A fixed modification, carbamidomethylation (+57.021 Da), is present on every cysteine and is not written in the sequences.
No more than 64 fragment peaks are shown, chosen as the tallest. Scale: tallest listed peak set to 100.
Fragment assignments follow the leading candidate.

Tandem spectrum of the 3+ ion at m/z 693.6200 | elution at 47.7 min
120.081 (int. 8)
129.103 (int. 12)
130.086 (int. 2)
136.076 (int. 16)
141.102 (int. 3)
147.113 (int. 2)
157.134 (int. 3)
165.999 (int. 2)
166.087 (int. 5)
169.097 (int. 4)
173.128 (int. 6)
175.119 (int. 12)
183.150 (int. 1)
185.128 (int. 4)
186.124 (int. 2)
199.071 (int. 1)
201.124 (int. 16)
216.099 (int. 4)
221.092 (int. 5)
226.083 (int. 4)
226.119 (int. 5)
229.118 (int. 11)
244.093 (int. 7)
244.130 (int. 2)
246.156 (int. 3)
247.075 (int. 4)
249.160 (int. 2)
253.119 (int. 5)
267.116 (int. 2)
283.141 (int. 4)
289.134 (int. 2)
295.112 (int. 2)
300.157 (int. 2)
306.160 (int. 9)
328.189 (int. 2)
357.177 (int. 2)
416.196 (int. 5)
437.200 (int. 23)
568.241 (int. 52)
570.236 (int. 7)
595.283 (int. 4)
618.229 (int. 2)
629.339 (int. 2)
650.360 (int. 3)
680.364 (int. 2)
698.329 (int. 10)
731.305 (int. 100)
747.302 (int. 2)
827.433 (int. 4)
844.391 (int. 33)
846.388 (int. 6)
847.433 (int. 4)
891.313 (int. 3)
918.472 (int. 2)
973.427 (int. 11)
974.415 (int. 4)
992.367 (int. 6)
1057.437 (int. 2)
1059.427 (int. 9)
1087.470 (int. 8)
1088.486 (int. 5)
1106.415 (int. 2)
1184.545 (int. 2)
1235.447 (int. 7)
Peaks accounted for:
m/z 175.119: y1
m/z 306.160: y2
m/z 437.200: y3
m/z 568.241: y4
m/z 844.391: y6
m/z 973.427: y7
m/z 1087.470: y8
m/z 731.305: b6
m/z 992.367: b8
m/z 1106.415: b9
m/z 1235.447: b10
m/z 618.229: b10(2+)
m/z 289.134: y2-NH3
m/z 747.302: b12-H2O(2+)
m/z 216.099: int(TN)
m/z 226.083: int(NE-H2O)
m/z 244.093: int(NE)
m/z 244.130: int(DK)
m/z 267.116: int(YM-CO)
m/z 295.112: int(YM)
m/z 357.177: int(NEL)
m/z 136.076: imm Y
Peptide call: (ac)-M(ox)DKPSNCTNELYMMMR
Confidence in the match: 0.99
Mods: acetylation on the N-terminus and oxidation on M1 | Monoisotopic mass: 2077.8400 Da | Error: -0.9 ppm | Matched intensity: 62% | Bond coverage: 8 of 15 | Species: Homo sapiens | Neutral mass: 2077.838 Da | Residues whose order the peaks leave open: M1-N6, C7-T8, L11-Y12

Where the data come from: Sampled organism(s): Homo sapiens. The proteins had been digested by trypsin. Fragmentation = HCD.